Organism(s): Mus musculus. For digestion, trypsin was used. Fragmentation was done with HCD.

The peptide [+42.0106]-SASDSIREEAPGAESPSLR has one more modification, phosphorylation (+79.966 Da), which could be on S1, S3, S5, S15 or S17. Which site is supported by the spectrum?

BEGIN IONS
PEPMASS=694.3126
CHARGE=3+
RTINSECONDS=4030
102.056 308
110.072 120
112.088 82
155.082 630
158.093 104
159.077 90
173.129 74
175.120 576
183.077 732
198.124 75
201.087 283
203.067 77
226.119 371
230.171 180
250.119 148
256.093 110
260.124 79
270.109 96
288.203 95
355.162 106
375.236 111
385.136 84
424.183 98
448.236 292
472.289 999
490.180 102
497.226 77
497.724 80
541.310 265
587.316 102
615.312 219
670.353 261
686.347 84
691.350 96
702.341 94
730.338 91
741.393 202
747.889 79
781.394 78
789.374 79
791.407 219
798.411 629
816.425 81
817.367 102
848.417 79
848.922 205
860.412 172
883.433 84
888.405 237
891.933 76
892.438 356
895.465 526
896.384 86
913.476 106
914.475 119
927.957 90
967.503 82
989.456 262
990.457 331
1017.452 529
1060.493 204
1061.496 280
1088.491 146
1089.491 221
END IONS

Localized to S15: [+42.0106]-SASDSIREEAPGAES[+79.9663]PSLR. Placement on S15 fits y3 at 375.236 and y4 at 472.289; placement on S17 does not. The fragment evidence, b5 at 490.180, b9 at 1017.452 and b10 at 1088.491, agrees with S15 but not with S5. Modification at S15 explains b8 at 888.405, b9 at 1017.452 and b10 at 1088.491; modification at S3 does not.

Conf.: 99%
Peak labels:
102.056	a1
112.088	R-NH3 immonium
155.082	PG internal
158.093	y1-NH3
159.077	AS internal
175.120	y1
183.077	b2-H2O
201.087	b2
203.067	SD internal
226.119	APG internal
260.124	a3
270.109	b3-H2O
288.203	y2
355.162	EAPG internal
375.236	y3
385.136	b4-H2O
448.236	y9-H3PO4++
472.289	y4
490.180	b5
497.226	y9++
497.724	y9++ iso1
541.310	y5-H3PO4
670.353	y6-H3PO4
741.393	y7-H3PO4
798.411	y8-H3PO4
848.417	y16-H3PO4++
860.412	a8
888.405	b8
891.933	y17-H3PO4++
895.465	y9-H3PO4
896.384	y8
989.456	a9
1017.452	b9
1060.493	a10
1088.491	b10